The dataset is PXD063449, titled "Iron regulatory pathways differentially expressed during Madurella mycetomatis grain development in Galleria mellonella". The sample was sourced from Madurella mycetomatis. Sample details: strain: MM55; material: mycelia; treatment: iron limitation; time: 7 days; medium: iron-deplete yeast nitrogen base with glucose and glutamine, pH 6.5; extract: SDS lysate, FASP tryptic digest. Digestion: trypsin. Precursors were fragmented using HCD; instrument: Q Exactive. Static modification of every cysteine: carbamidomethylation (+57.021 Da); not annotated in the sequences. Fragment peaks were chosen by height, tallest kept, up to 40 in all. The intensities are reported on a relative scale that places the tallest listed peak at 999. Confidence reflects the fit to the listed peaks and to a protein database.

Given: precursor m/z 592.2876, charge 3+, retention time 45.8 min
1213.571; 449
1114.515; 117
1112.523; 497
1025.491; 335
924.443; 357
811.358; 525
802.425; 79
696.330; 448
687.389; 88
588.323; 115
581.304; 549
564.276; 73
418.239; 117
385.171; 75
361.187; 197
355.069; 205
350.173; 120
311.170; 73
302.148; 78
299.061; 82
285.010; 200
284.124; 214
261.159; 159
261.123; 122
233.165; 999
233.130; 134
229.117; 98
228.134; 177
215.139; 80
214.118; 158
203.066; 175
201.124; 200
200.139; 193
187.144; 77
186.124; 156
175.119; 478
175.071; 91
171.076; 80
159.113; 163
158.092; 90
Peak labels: 175.119 is y1; 418.239 is y3; 581.304 is y4; 696.330 is y5; 811.358 is y6; 924.443 is y7; 1025.491 is y8; 1112.523 is y9; 1213.571 is y10; 261.159 is b2; 158.092 is y1-NH3; 564.276 is y4-NH3; 233.165 is a2; 175.071 is int DS-CO; 187.144 is int TL-CO; 201.124 is int VT; 203.066 is int DS; 215.139 is int TL; 229.117 is int ID
Ranking: {"FIDSVTSTLDDYKDR": "firm"}
Precursor mass error: -0.6 ppm
Matched intensity: 67%
Backbone bonds with an ion: 10 of 14
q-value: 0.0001
Protein match: Importin subunit beta-3 (MMYC01_207965, A0A175VUR9)
Species: Madurella mycetomatis